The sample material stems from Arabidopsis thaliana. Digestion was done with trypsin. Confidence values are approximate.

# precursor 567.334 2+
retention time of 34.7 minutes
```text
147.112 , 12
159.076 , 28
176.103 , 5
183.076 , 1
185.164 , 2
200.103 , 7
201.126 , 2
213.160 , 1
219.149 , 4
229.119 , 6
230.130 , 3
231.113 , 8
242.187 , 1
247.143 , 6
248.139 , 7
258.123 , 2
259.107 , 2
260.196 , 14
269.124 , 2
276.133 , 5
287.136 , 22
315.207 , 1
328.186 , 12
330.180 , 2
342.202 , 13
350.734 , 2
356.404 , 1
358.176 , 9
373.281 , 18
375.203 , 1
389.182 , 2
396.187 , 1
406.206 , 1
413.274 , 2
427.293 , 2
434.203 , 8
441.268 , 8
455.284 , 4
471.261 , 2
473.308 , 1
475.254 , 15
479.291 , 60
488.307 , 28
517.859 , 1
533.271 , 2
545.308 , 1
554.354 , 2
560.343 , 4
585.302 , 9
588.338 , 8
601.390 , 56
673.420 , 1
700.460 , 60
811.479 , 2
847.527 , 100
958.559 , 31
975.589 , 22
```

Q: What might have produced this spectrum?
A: SAQFVLDLLK (confidence 0.99)

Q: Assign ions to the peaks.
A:
147.112	y1+
260.196	y2+
373.281	y3+
488.307	y4+
601.390	y5+
700.460	y6+
350.734	y6++
847.527	y7+
975.589	y8+
159.076	b2+
287.136	b3+
434.203	b4+
533.271	b5+
242.187	y2-H2O+
958.559	y8-NH3+
479.291	y8-H2O++
269.124	b3-H2O+
406.206	a4+
185.164	internal-VL-CO
200.103	internal-AQ
213.160	internal-VL
219.149	internal-FV-CO
229.119	internal-LD
247.143	internal-FV
248.139	internal-QF-CO
276.133	internal-QF
328.186	internal-VLD
342.202	internal-LDL
375.203	internal-QFV
441.268	internal-VLDL
455.284	internal-LDLL
475.254	internal-FVLD

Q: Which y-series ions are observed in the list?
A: y1, y2, y3, y4, y5, y6, y7 and y8.